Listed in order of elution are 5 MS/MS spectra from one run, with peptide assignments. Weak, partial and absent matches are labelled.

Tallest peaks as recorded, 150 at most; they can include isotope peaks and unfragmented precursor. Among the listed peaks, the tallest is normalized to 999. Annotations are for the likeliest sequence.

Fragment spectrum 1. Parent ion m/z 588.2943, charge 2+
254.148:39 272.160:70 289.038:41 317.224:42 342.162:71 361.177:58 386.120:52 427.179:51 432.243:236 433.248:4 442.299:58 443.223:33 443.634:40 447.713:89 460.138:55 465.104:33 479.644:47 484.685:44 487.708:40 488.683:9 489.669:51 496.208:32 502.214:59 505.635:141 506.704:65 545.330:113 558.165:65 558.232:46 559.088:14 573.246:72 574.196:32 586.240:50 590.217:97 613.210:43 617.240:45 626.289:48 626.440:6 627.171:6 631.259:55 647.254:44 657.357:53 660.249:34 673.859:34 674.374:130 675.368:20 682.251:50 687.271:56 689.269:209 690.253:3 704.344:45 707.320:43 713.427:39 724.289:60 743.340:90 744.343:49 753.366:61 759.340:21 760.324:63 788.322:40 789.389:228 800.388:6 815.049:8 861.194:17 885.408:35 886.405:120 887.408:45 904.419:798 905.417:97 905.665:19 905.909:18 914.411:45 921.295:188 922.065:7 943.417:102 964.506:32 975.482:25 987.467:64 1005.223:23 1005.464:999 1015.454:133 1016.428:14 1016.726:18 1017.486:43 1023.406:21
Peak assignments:
- y3 +VAK, 317.224
- y4 +D, 432.243
- y5 +I, 545.330
- y6 +E, 674.374
- y7 +D, 789.389
- y8 +D, 904.419
- y9 +T, 1005.464
- b2 +(cam)-LT, 272.160
- b4 +DD, 502.214
- b5 +E, 631.259
- y6-NH3, 657.357
- y8-H2O, 886.405
- y9-H2O, 987.467
- b2-H2O, 254.148
- y4 isotope, 433.248
- y8-H2O isotope, 887.408
- y8 isotope, 905.417
Leading candidate: (cam)-LTDDEIDVAK, probability 80%

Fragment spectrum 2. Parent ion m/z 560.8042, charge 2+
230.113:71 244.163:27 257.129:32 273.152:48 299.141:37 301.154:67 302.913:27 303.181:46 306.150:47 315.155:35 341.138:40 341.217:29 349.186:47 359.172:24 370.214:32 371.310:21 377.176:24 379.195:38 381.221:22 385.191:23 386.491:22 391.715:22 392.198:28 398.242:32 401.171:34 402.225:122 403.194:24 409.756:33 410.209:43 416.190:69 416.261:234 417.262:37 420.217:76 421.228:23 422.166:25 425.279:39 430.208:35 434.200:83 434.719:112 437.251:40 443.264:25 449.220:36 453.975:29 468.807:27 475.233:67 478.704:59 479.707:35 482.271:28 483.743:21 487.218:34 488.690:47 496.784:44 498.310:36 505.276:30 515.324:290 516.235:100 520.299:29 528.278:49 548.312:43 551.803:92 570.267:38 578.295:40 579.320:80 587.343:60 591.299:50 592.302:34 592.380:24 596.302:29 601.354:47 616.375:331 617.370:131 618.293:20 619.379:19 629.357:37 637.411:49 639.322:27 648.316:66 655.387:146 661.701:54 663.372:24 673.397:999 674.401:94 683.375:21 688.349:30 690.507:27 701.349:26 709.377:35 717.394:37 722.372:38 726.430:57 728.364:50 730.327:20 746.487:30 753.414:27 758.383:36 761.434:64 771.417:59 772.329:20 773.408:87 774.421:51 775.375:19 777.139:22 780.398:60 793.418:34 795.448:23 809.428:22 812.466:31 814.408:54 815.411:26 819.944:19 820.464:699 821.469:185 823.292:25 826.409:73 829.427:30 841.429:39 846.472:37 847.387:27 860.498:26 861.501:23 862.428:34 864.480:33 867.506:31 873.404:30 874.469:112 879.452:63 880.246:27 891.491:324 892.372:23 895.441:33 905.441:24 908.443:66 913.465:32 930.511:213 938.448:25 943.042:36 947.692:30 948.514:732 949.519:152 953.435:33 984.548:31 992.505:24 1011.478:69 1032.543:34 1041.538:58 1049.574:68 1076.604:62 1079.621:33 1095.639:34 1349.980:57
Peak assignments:
- y3 +AGR, 303.181
- y4 +L, 416.261
- y5 +V, 515.324
- y6 +T, 616.375
- y7 +G, 673.397
- y8 +F, 820.464
- y9 +A, 891.491
- y10 +G, 948.514
- y11 +T, 1049.574
- b3 +ATG, 230.113
- b4 +A, 301.154
- y5-NH3, 498.310
- y7-H2O, 655.387
- y8-NH3++, 402.225
- y9-NH3, 874.469
- y9-H2O++, 437.251
- y10-H2O, 930.511
- y11-NH3, 1032.543
- b5-H2O, 430.208
- prec-H2O++, 551.803
- VLAG internal, 341.217
- y4 isotope, 417.262
- y7 isotope, 674.401
- y8 isotope, 821.469
- y10 isotope, 949.519
Leading candidate: ATGAFGTVLAGR, probability 99%
PTMs: none; Theoretical neutral mass: 1119.6037 Da; Mass error: -8.7 ppm; Specificity: one end was not made by the enzyme

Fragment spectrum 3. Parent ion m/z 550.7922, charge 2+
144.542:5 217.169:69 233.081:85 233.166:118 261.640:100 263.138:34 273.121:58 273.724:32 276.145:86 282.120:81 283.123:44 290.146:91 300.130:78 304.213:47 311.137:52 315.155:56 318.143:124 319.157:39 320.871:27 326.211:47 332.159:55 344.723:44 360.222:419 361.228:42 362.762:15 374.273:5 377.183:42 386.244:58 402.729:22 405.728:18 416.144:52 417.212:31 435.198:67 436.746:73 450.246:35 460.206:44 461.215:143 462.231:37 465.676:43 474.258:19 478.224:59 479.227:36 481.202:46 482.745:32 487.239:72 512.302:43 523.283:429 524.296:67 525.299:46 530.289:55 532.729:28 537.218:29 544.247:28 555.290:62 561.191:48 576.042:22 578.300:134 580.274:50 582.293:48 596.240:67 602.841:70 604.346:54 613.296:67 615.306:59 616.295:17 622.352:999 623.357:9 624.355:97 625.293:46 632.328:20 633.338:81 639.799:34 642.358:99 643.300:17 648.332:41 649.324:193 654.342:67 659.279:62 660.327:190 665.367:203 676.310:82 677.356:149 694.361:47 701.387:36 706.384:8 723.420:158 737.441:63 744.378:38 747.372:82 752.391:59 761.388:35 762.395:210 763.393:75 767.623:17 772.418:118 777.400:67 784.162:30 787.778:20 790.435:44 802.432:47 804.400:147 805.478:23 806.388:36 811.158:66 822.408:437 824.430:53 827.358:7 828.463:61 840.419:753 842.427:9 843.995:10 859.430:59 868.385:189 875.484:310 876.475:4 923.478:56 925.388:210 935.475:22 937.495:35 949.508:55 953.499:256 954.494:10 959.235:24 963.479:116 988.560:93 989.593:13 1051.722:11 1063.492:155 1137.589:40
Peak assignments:
- y3 +VNK, 360.222
- y4 +Y, 523.283
- y5 +V, 622.352
- y7 +LW(diox), 953.499
- b4, 578.300
- b6 +YV, 840.419
- b3-H2O, 461.215
- b6-H2O, 822.408
- a2, 233.166
- W(diox)VY internal, 481.202
- W(diox)VYV internal, 580.274
- y3 isotope, 361.228
- y5 isotope, 623.357
- y7 isotope, 954.494
Leading candidate: FLW(diox)VYVNK, probability 90%
PTMs: dioxidation on W3; Theoretical neutral mass: 1099.5702 Da; Mass error: -0.3 ppm

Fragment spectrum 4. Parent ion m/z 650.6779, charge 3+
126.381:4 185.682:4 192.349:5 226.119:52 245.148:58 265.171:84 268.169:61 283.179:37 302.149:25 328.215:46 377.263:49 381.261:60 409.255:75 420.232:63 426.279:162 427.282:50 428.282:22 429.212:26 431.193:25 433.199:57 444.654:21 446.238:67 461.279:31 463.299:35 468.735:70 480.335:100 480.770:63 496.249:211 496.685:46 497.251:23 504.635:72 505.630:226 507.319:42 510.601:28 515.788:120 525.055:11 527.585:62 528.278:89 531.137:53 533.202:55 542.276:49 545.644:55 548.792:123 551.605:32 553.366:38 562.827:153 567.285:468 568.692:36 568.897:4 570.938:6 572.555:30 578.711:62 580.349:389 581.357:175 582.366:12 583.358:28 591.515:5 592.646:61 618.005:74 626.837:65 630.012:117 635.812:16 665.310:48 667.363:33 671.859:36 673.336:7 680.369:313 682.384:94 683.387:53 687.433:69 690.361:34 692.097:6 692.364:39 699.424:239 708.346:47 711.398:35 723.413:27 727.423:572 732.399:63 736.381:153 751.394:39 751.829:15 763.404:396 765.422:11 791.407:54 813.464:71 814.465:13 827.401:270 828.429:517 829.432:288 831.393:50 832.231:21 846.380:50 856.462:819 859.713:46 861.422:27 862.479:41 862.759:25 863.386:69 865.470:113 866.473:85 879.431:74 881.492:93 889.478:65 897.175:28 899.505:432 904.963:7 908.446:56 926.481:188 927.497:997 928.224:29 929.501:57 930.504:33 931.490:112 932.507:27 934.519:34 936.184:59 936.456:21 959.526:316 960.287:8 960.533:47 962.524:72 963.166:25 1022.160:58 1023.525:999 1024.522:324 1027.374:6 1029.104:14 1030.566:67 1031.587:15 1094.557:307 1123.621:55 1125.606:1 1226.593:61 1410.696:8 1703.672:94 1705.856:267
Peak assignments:
- y4, 496.249
- y5 +A, 567.285
- y6 +L, 680.369
- y7 +M(ox), 827.401
- y8 +V, 926.481
- y9 +P, 1023.525
- y10 +A, 1094.557
- b3 +(cam)-RLV, 426.279
- b5 +PG, 580.349
- b6 +F, 727.423
- b7 +E, 856.462
- b8 +A, 927.497
- b10 +PV, 1123.621
- b12++ +M(ox)L, 692.364
- y7-CH4SO, 763.404
- y9-CH4SO, 959.526
- y10-CH4SO, 1030.566
- b3-NH3, 409.255
- a6, 699.424
- a8, 899.505
- PGF internal, 302.149
- PGFE internal, 431.193
- PVM(ox)LA internal, 528.278
- b3 isotope, 427.282
- b3 2nd isotope, 428.282
- y4 isotope, 497.251
- b5 isotope, 581.357
- y9-CH4SO isotope, 960.533
- y9 isotope, 1024.522
Leading candidate: (cam)-RLVPGFEAPVM(ox)LAYSAR, probability 70%

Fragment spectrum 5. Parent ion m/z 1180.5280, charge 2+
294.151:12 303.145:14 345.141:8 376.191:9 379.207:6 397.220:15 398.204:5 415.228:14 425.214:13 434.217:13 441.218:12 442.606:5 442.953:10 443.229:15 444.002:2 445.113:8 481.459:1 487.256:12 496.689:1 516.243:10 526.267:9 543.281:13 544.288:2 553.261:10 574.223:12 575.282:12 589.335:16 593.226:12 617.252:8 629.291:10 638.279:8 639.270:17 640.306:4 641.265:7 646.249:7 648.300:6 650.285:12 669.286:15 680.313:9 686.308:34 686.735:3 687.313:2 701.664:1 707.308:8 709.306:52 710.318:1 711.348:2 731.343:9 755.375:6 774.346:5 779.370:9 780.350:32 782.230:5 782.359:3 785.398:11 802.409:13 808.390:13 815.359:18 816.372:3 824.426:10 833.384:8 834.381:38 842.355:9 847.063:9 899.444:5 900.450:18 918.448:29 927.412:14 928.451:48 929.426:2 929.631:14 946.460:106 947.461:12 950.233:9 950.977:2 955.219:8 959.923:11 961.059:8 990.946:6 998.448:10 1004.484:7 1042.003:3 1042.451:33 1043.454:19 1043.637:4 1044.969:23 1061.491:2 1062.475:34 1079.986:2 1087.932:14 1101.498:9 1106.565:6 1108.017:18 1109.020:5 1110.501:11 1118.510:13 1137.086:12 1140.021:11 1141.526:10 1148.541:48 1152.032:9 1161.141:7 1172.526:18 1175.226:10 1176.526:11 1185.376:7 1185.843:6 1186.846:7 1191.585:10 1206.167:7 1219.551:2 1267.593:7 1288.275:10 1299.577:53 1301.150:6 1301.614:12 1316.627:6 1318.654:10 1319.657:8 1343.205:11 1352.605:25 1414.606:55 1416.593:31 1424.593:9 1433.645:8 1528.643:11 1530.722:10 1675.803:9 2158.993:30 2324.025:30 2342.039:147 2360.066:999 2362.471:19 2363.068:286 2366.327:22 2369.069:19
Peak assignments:
- y2 +M(ox)K, 294.151
- y6, 638.279
- y7 +A, 709.306
- y8 +A, 780.350
- y9 +F, 927.412
- y10 +D, 1042.451
- y11 +V, 1141.526
- y13 +GT, 1299.577
- y13++, 650.285
- y14 +N(deam), 1414.606
- y21, 2158.993
- y21++, 1079.986
- y23++ +SG, 1152.032
- b6, 443.229
- b8 +QD, 686.308
- b9 +F, 833.384
- b10 +I, 946.460
- b11 +N(deam), 1061.491
- b12 +G, 1118.510
- b13 +T, 1219.551
- b15 +VD, 1433.645
- b6-H2O, 425.214
- b7-H2O, 553.261
- b8-NH3, 669.286
- b9-H2O, 815.359
- b10-H2O, 928.451
- b10-NH3, 929.426
- b12-NH3, 1101.498
- b14-NH3, 1301.614
- a6, 415.228
- prec-CH4SO++, 1148.541
- prec, 2360.066
- AASD internal, 345.141
- b8 isotope, 687.313
- b10 isotope, 947.461
- y10 isotope, 1043.454
Leading candidate: GSGAGIQDFIN(deam)GTVDFAASDAAM(ox)K, probability 90%
PTMs: deamidation on N11 and oxidation on M23; Theoretical neutral mass: 2359.0638 Da; Mass error: -9.5 ppm

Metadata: The enzyme used for digestion was trypsin. Instrument of acquisition: timsTOF Pro.